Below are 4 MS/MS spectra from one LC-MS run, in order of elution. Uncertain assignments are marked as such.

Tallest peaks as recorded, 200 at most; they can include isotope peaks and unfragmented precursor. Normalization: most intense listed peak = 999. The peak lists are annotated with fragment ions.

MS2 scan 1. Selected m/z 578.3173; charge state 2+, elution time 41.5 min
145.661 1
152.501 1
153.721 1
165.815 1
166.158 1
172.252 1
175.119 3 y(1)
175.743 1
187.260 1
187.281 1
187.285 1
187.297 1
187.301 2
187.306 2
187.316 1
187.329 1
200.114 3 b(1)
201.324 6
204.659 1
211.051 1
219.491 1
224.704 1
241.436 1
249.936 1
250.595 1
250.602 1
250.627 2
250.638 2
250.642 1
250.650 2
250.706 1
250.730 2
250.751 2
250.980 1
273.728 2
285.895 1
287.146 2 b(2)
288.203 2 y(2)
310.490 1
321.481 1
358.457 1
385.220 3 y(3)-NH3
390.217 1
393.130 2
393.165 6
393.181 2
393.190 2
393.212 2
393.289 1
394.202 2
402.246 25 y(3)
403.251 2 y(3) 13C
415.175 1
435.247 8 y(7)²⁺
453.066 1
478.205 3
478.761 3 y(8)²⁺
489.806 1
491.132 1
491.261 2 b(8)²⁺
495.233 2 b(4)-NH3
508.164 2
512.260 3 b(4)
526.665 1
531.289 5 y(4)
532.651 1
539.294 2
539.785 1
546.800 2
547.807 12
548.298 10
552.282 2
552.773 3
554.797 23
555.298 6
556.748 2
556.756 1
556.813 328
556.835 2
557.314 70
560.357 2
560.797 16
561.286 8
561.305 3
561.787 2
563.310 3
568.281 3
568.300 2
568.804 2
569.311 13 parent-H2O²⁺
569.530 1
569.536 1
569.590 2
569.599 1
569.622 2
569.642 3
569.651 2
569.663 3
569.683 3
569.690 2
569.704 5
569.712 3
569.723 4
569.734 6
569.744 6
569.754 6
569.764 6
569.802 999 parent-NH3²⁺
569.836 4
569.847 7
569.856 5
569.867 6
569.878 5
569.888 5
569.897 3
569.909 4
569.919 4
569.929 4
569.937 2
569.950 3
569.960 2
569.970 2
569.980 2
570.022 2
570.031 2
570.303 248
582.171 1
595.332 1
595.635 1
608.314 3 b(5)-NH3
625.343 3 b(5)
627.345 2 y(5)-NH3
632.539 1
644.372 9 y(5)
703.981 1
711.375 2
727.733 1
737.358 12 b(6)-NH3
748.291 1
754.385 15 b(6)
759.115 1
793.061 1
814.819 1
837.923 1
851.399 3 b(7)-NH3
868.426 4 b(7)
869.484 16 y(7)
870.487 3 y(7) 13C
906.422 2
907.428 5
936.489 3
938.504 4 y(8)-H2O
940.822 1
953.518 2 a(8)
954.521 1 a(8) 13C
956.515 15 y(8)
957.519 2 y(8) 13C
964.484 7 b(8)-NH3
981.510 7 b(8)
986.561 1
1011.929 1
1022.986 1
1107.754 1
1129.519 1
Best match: [+43.0058]-RSPQLENLR (0.35)
Precursor neutral mass: 1154.620 Da

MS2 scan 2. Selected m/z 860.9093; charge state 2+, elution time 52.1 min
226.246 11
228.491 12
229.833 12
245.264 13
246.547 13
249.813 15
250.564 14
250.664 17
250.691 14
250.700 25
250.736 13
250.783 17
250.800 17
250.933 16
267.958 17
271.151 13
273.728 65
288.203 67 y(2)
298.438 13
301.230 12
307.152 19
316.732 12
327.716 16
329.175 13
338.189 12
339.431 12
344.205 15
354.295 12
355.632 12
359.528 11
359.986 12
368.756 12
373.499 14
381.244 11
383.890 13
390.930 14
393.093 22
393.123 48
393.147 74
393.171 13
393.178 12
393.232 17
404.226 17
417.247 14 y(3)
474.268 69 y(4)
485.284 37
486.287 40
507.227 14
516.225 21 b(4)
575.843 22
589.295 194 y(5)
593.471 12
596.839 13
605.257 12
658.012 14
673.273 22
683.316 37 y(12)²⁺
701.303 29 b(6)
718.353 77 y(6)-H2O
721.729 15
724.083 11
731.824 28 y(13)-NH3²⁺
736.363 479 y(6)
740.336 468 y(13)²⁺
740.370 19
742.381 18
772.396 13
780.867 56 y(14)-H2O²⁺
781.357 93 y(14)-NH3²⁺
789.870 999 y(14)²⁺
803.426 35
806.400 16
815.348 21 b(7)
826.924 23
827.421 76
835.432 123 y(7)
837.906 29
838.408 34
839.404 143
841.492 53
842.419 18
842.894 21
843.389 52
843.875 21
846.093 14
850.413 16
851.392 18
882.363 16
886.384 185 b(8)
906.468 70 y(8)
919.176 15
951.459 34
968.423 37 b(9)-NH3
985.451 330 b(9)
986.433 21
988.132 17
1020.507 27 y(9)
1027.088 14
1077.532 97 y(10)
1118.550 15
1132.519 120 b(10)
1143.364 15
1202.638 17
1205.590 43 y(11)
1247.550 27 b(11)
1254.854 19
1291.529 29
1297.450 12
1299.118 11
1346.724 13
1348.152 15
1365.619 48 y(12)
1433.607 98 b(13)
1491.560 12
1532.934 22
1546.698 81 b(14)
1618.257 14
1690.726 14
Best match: [+43.0058]-VVNC[+57.0215]QGNAVFDGELR (0.85)
Modified residues: carbamylation on the N-terminus and carbamidomethylation on C4 | Precursor mass error: +2.4 ppm | Backbone bonds with an ion: 14 of 14 | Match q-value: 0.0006 | Precursor neutral mass: 1719.804 Da

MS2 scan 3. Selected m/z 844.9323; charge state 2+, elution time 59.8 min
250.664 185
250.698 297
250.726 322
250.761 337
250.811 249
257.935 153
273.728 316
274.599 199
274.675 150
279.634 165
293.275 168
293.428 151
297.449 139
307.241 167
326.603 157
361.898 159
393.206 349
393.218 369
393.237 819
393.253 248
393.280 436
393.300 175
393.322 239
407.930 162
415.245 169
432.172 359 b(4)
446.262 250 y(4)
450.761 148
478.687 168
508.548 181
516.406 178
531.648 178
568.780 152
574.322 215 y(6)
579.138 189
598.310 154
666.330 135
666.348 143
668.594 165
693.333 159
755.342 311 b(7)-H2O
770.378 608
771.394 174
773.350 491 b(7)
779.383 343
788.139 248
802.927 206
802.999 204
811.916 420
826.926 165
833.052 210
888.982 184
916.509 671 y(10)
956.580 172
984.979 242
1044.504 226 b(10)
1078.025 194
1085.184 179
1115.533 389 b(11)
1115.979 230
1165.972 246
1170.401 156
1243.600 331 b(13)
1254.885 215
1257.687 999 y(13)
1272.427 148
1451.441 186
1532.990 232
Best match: TNDTPMIGTLAGANSLL (0.80)
Precursor neutral mass: 1687.850 Da

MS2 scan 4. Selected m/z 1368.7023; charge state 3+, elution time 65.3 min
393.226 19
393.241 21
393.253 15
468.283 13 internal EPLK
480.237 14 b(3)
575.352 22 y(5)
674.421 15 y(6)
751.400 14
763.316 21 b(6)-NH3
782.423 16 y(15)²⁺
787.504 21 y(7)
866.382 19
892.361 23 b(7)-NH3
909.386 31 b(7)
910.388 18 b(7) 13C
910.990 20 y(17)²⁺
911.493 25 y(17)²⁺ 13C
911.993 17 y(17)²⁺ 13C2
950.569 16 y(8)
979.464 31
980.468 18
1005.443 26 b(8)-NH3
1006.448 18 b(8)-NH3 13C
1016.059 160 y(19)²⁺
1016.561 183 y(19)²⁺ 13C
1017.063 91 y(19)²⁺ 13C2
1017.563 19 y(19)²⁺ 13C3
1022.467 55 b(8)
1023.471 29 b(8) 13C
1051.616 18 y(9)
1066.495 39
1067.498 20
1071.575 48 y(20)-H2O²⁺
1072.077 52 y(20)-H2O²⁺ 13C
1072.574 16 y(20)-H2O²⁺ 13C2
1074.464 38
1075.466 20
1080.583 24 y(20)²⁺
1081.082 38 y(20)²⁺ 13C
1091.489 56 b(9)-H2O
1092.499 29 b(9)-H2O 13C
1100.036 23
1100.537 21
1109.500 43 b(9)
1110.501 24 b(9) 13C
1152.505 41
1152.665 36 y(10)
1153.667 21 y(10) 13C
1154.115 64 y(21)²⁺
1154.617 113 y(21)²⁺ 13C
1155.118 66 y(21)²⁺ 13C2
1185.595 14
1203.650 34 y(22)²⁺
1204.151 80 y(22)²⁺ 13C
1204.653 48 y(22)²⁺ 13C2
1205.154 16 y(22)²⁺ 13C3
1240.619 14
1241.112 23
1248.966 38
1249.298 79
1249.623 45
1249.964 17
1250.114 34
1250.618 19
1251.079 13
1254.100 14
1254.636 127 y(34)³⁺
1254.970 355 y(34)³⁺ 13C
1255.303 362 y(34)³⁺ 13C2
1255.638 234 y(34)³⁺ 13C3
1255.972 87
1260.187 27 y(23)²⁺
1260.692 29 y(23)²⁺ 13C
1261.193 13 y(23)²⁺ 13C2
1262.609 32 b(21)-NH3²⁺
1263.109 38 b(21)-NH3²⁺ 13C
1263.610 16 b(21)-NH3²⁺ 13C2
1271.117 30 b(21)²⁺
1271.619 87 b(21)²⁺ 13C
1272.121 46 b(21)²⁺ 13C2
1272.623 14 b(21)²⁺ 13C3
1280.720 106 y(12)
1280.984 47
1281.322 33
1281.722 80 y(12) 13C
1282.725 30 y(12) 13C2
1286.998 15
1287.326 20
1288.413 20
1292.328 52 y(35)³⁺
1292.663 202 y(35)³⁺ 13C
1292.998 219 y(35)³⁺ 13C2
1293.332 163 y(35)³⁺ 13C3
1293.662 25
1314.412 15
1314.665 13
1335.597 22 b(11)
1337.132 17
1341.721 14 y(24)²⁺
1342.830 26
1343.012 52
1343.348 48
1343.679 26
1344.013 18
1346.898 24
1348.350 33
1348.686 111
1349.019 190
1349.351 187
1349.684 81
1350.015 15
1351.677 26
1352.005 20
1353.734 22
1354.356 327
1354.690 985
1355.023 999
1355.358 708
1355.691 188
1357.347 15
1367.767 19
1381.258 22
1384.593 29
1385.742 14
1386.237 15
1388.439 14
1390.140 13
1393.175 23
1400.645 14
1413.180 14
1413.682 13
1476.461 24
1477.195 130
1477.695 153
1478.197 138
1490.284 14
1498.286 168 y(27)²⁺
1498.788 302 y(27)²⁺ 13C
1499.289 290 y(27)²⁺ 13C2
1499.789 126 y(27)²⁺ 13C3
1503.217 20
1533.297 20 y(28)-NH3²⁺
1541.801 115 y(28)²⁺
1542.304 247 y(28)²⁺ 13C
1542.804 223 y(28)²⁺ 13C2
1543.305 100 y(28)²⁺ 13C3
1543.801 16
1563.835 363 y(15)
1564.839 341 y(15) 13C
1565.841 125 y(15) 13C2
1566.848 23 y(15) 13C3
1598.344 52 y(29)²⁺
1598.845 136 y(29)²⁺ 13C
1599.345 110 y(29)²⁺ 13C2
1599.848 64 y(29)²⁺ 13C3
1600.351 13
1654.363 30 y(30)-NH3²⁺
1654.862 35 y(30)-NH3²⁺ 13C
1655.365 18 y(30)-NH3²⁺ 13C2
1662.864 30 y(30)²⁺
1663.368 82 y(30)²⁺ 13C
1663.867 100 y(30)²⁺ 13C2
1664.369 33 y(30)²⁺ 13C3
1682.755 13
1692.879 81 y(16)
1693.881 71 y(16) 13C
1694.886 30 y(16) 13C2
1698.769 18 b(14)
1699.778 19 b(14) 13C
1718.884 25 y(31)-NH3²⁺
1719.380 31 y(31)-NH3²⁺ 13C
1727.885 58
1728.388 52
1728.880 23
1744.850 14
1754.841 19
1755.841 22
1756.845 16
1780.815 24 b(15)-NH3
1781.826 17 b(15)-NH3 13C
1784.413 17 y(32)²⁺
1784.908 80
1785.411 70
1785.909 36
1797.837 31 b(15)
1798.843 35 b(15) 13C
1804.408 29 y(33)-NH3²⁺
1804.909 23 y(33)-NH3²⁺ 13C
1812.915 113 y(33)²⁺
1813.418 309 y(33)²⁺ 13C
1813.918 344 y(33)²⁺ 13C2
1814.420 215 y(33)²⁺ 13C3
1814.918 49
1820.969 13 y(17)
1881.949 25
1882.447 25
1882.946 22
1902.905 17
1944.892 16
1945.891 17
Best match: [+43.0058]-WLHGNEELSPESYLVFEPLKEPGEGATTYLVTSVLR (0.60)
Precursor neutral mass: 4103.085 Da

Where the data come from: Proteins were subjected to digestion with trypsin. Fragmentation by CID; spectra measured on LTQ Orbitrap.